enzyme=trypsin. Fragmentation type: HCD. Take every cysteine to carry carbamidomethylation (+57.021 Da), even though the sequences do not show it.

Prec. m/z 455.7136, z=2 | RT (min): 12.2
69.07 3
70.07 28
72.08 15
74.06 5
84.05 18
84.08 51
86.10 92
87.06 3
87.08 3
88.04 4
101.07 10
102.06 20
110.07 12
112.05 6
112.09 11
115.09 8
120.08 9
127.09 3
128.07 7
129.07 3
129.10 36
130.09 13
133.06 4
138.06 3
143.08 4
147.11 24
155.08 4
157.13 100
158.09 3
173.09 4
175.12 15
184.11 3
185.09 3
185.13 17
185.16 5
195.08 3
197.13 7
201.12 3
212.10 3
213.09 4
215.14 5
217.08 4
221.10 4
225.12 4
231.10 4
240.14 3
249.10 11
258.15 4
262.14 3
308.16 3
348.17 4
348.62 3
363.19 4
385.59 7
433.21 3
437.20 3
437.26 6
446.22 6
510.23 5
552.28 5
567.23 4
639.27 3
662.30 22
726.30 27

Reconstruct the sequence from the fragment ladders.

The precursor sits at m/z 455.7136 with charge 2+, so the neutral mass is 909.413 Da.

y series, C-terminal end first, starting from the mass of water plus a proton (19.018):
y1 147.11: +128.09 = K
y2 262.14: +115.03 = D
y3 363.19: +101.05 = T
y4 510.23: +147.04 = M(+15.99)
y5 639.27: +129.04 = E
y6 726.30: +87.03 = S
What is left from the last y ion to MH+: 184.12 = a gap consistent with A + L/I

Combined: <gap 184.12>SEM(+15.99)TDK. These steps give only the mass of each gap.

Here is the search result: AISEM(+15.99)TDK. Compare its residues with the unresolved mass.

184.12: AI, 184.121 by calculation
Whole peptide: calculated 909.411 Da, measured 909.413.

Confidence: very strong, 99%
Explained peaks:
| m/z | ion |
|---|---|
| 157.13 | a2 |
| 86.10 | imm. L/I |
| 84.08 | imm. K-NH3 |
| 129.10 | y1-H2O |
| 726.30 | y6 |
| 147.11 | y1 |
| 662.30 | y6-CH4SO |
| 102.06 | imm. E |
| 84.05 | imm. E-H2O |
| 185.13 | b2 |
| 130.09 | y1-NH3 |
| 74.06 | imm. T |
| 510.23 | y4 |
| 363.19 | y3 |
| 217.08 | internal SE |
| 88.04 | imm. D |
| 262.14 | y2 |
| 639.27 | y5 |
| 201.12 | internal IS |